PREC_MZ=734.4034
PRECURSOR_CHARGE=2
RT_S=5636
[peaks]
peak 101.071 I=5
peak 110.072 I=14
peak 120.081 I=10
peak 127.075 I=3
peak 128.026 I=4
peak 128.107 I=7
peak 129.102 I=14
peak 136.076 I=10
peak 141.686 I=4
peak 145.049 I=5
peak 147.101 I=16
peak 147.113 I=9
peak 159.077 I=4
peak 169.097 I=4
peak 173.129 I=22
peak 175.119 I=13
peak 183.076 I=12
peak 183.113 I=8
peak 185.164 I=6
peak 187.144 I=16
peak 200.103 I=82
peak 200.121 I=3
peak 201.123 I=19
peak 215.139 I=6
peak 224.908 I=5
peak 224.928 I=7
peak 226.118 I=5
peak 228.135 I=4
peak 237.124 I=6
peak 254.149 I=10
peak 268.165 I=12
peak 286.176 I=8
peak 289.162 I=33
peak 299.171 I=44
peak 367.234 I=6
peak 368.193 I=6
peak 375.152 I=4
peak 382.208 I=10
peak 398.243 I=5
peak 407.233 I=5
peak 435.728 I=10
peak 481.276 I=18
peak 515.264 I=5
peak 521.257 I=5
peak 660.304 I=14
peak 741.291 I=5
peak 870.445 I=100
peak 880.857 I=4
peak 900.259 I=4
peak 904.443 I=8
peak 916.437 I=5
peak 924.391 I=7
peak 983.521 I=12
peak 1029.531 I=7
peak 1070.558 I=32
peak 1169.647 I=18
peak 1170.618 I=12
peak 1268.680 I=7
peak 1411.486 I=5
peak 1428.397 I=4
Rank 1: AQVVSLPIGAGADGGR - secure, 99%
Molecular formula: C62H106N20O21; Calculated monoisotopic mass: 1466.7841 Da; Mass error: +5.5 ppm; Matched intensity: 59%; Backbone bonds with an ion: 8 of 15; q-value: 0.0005; Source protein: Nephrocystin 3-like N-terminal domain-containing protein (CHLRE_03g159350v5, A0A2K3DW96); Location: 2387-2402; Protein's organism: Chlamydomonas reinhardtii; Neutral mass: 1466.792 Da; Stretches of unproven order: A1-Q2, P7-I8, G9-D13
Peak identities: y1 (175.119), y3 (289.162), y8 (660.304), y10 (870.445), y10++ (435.728), y11 (983.521), y12 (1070.558), y14 (1268.680), b2 (200.103), b3 (299.171), b4 (398.243), b2-NH3 (183.076), int(SL-CO) (173.129), int(SL-H2O) (183.113), int(SL) (201.123), int(QV) (228.135), int(PIG) (268.165), int(VVS) (286.176), imm(Q) (101.071)

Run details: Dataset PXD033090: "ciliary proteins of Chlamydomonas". The sample analysed here came from Chlamydomonas reinhardtii. The proteins were cleaved with trypsin. These are HCD spectra acquired on Q Exactive HF.